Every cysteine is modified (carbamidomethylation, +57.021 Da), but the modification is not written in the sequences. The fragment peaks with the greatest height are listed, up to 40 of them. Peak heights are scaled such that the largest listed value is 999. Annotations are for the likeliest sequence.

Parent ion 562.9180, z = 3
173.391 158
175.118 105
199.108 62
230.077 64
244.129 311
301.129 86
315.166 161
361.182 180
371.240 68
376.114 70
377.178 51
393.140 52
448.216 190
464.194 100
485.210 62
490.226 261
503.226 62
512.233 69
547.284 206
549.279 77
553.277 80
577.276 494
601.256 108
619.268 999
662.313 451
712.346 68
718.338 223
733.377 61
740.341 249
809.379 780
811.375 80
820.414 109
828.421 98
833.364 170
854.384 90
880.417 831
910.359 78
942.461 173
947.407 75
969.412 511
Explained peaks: 175.12 [y1 +R], 361.18 [y3 +GE], 490.23 [y4 +E], 619.27 [y5 +E], 718.34 [y6 +V], 833.36 [y7 +D], 947.41 [y8 +N], 301.13 [b2 +HY], 464.19 [b3 +Y], 577.28 [b4 +L], 740.34 [b5 +Y], 854.38 [b6 +N], 969.41 [b7 +D], 485.21 [b7++], 601.26 [y5-H2O], 549.28 [a4], 712.35 [a5], 230.08 [int ND], 393.14 [int YND]
What it could be:
1. HYYLYNDVEEGER	99%
Mods: none; Formula: C75H103N19O26; Calculated monoisotopic mass: 1685.7322 Da; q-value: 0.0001; Measured neutral mass: 1685.732 Da
Another precursor seems to contribute: SGVAFDVASDR, charge 2, m/z 562.27; its peaks: 244.13 [b3], 315.17 [b4], 377.18 [y3], 448.22 [y4], 547.28 [y5], 662.31 [y6], 809.38 [y7], 880.42 [y8]

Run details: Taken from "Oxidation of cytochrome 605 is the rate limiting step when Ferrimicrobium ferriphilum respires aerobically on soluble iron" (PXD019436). The sample material stems from Ferrimicrobium acidiphilum DSM 19497. Sample details: run type: fraction series; strain: DSM 19497; material: cells; fraction: basic reverse phase fraction 05. Protein cleavage by trypsin. Setup: Orbitrap Fusion, HCD.